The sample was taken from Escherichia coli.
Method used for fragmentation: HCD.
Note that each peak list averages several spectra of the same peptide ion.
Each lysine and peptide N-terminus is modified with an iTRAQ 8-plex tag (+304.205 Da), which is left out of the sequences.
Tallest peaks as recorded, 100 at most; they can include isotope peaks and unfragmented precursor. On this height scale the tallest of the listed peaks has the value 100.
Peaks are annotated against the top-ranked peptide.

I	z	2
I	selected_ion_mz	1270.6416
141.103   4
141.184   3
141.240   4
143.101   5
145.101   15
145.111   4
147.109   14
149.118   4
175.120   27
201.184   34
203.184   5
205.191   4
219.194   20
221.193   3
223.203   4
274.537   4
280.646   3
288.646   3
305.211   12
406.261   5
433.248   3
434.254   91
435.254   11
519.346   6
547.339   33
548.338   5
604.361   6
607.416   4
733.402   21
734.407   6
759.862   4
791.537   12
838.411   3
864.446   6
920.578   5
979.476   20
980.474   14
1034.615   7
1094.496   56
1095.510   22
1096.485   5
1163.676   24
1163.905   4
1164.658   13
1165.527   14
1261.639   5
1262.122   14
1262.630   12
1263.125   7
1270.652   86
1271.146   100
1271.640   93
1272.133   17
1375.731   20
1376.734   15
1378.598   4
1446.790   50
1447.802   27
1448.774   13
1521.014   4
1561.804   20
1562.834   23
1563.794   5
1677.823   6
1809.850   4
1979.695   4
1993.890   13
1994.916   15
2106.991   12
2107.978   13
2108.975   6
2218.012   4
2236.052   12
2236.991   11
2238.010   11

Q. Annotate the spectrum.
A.
ion	m/z
y1	175.120
tag ion	305.211
a1	406.261
b1	434.254
b1 isotope	435.254
a2	519.346
b2	547.339
b2 isotope	548.338
b3	604.361
y2	607.416
b4	733.402
b4 isotope	734.407
y4	791.537
b5	864.446
y5	920.578
b6	979.476
b6 isotope	980.474
y6	1034.615
b7	1094.496
b7 isotope	1095.510
y7	1163.676
b8	1165.527
prec-H2O++	1261.639
prec-NH3++	1262.122
prec-NH3++ isotope	1262.630
prec-NH3++ 2nd isotope	1263.125
prec++	1270.652
prec++ isotope	1271.146
prec++ 2nd isotope	1271.640
prec++ 3rd isotope	1272.133
y9	1375.731
y9 isotope	1376.734
y10	1446.790
y10 isotope	1447.802
y11	1561.804
y16	2106.991
y16 isotope	2107.978
y16 2nd isotope	2108.975

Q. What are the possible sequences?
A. ELGEMDDAPDENEALKR
Assignment confidence: 99%

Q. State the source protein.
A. Lon protease (lon, P0A9M0), residues 240 to 256.

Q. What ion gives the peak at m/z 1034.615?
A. You are looking at y6 at m/z 1034.615, which corresponds to the last 6 residues (NEALKR), charge 1+.

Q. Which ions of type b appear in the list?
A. b1, b2, b3, b4, b5, b6, b7 and b8.